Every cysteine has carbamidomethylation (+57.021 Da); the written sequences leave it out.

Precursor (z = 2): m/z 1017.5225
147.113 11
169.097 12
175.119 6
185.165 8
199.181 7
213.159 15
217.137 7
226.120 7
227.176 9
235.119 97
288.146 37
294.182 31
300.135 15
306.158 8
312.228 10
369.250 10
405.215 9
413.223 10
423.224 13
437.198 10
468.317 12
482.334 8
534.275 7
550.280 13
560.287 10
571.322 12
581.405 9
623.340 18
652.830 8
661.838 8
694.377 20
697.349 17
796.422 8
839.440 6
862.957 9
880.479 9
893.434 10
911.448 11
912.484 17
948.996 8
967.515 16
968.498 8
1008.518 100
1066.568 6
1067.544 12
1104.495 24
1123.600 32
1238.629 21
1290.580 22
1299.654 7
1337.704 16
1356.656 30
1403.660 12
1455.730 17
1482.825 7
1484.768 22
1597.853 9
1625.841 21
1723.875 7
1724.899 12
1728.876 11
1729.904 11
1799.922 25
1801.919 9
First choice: HPAMLFVDGVSSVASLEFK
Confidence: 0.99
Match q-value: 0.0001; Protein: Serine--glyoxylate aminotransferase (LMG27198_36260, A0A9W6GX41); Precursor neutral mass: 2033.030 Da; Residues whose order the peaks leave open: S12-V13, S15-L16
Matched peaks: 147.113 y1, 169.097 internal-PA, 235.119 b2, 288.146 b3-H2O, 294.182 y2, 300.135 internal-PAM, 306.158 b3, 405.215 y3-H2O, 413.223 internal-PAML, 423.224 y3, 437.198 b4, 534.275 b10++, 550.280 b5, 560.287 internal-PAMLF, 623.340 y5, 661.838 b13-H2O++, 694.377 y6, 697.349 b6, 796.422 b7, 880.479 y8, 893.434 b8-H2O, 911.448 b8, 948.996 y18++, 967.515 y9, 1008.518 precursor-H2O++, 1066.568 y10, 1067.544 b10, 1123.600 y11, 1238.629 y12, 1337.704 y13, 1484.768 y14, 1597.853 y15, 1728.876 y16, 1799.922 y17

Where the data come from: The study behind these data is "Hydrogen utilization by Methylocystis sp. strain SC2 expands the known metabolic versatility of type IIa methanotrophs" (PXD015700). The biological material was derived from Methylocystis hydrogenophila. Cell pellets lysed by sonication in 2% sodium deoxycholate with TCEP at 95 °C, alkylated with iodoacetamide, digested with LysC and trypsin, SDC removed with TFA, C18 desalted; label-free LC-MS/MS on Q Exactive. Sample details: strain: SC2; material: cells. Digest: trypsin. The mass spectrometer was Q Exactive.